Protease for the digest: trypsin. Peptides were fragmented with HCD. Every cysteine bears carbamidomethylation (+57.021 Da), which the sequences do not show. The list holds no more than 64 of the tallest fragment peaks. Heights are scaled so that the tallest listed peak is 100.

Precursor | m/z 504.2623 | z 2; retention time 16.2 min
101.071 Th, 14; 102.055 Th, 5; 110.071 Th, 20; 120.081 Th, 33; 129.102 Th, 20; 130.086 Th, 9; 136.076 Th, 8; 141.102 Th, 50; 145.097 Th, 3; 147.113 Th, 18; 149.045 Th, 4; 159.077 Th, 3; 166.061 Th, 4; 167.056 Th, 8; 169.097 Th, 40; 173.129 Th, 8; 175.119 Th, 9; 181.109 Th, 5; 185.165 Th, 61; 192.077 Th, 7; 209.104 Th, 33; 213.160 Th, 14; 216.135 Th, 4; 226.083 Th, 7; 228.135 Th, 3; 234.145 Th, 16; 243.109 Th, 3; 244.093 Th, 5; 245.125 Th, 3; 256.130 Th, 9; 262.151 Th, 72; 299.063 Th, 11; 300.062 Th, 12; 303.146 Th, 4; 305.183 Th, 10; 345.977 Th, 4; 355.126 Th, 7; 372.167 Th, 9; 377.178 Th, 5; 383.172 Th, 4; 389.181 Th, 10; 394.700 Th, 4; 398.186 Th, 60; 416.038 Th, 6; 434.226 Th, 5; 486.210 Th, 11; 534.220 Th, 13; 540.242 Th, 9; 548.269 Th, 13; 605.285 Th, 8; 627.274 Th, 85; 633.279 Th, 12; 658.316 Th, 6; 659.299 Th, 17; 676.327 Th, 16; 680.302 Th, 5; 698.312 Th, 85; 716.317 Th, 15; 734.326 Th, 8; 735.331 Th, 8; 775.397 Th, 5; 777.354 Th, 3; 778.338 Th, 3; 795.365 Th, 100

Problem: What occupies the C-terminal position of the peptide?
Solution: R = arginine.

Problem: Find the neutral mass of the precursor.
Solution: 1006.510 Da, which is the difference m/z − 1.00728 multiplied by 2.

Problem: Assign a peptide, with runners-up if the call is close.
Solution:
1. LVPASYDSR (confident)

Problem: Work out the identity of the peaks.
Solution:
Imm-Y 136.076
internal-PA-28 141.102
internal-AS 159.077
internal-PA 169.097
y_1 175.119
a_2 185.165
b_2 213.160
y_2-17 245.125
internal-PAS 256.130
y_2 262.151
y_3 377.178
y_7-18(2+) 389.181
y_7(2+) 398.186
internal-PASYD 534.220
y_4 540.242
y_5 627.274
y_6-18 680.302
y_6 698.312
y_7-18 777.354
y_7-17 778.338
y_7 795.365
Probable co-eluting peptide: AHYGGFTVQNEASK, charge 3, m/z 503.58; its peaks: y_1 147.113, b_2 209.104, y_2 234.145, y_3 305.183, b_3 372.167, y_4 434.226, b_5 486.210, y_5 548.269, b_6 633.279, y_6 676.327, b_7 734.326, y_7 775.397